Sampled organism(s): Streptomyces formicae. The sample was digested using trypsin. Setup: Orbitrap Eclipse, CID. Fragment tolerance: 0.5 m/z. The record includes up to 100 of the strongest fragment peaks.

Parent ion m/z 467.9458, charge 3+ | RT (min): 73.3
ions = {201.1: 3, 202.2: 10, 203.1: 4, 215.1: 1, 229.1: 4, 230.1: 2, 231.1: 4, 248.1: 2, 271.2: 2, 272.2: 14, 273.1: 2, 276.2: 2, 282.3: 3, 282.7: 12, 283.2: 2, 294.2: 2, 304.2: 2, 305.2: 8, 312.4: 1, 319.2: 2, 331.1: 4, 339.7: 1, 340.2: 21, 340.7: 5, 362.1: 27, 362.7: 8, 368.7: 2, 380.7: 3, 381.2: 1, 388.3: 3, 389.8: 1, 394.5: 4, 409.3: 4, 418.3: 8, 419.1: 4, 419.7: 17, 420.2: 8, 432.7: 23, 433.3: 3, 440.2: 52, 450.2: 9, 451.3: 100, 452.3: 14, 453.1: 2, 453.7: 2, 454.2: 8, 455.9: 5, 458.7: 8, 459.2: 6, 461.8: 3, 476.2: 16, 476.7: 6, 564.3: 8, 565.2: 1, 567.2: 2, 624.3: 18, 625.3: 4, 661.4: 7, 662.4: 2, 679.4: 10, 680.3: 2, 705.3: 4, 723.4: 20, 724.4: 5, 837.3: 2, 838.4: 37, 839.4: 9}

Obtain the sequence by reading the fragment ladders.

With m/z 467.9458 and charge 3+, the precursor has a neutral mass of 1400.816 Da.

The y ladder begins at 19.018 (water plus a proton) and is read from the C-terminus:
y1 451.3: +432.3 = K(+304.21)
y2 564.3: +113.0 = L/I
y3 679.4: +115.1 = D
Going from the last y ion to the whole peptide (MH+): 722.4 = a gap, left open

b ladder, starting at 1.007 for a proton, read from the N-terminus:
b1 420.2: +419.2 = D with the terminal +304.21
b2 567.2: +147.0 = F
b3 624.3: +57.1 = G
b4 723.4: +99.1 = V
b5 838.4: +115.0 = D
Subtracting water and the last b ion from MH+: 545.4 = a gap consistent with K(+304.21) + L/I

Record: peptide (+304.21)-DFGVDLK(+304.21), matched; mass 1400.816 Da, calculated. Note that the steps do not separate L from I.

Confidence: confident
Fragment assignments:
  451.3 y1
  564.3 y2
  282.7 y2 2+
  679.4 y3
  340.2 y3 2+
  418.3 y5 2+
  420.2 b1
  567.2 b2
  624.3 b3
  723.4 b4
  362.1 b4 2+
  838.4 b5
  419.7 b5 2+
  476.2 b6 2+
  661.4 y3-H2O
  705.3 b4-H2O
  452.3 y1 iso1
  565.2 y2 iso1
  625.3 b3 iso1
  662.4 y3-H2O iso1
  680.3 y3 iso1
  724.4 b4 iso1
  839.4 b5 iso1